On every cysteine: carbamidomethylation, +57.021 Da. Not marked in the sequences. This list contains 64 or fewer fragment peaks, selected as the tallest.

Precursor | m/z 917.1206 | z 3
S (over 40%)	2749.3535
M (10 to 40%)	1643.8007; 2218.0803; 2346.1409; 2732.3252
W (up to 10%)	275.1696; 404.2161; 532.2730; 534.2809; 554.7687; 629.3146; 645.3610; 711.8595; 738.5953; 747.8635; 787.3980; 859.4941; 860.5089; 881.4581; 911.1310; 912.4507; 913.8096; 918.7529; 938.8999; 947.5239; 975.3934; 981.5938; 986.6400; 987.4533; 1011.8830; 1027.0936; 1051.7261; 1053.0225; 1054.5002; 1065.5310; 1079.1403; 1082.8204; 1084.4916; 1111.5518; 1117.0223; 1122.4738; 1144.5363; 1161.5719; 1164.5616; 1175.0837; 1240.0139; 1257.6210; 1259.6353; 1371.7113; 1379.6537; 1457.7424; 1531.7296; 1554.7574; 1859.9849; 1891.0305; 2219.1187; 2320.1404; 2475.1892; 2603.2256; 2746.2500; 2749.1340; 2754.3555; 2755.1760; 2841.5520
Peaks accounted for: 275.1696 -> y2 | 404.2161 -> y3 | 532.2730 -> y4 | 629.3146 -> b11++ | 645.3610 -> y5 | 859.4941 -> y6 | 911.1310 -> precursor-H2O+++ | 1144.5363 -> b10 | 1164.5616 -> b20-H2O++ | 1257.6210 -> b11 | 1379.6537 -> y11 | 1457.7424 -> b13 | 1554.7574 -> b14-H2O | 1643.8007 -> b15 | 2218.0803 -> b19 | 2346.1409 -> b20 | 2475.1892 -> b21 | 2603.2256 -> b22 | 2749.3535 -> precursor
Ranked matches:
- GEEITKEEIDILSDACSK[+86.0368]LQEQK: 90%
Monoisotopic mass: 2748.3375 Da; Precursor mass error: +0.9 ppm; Intensity explained: 60%; Cleavages seen: 11 of 22; Observed mass: 2748.340 Da; Order not fixed by the main ion series: G1-D10, D14-A15, C16-S17

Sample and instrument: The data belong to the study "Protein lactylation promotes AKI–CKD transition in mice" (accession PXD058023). The analysed material came from Mus musculus. Experimental condition: material: kidney. The digest was prepared with trypsin. Data were collected on timsTOF Pro. The peak lists were processed by MaxQuant, which moves fragments of known charge to their 1+ m/z.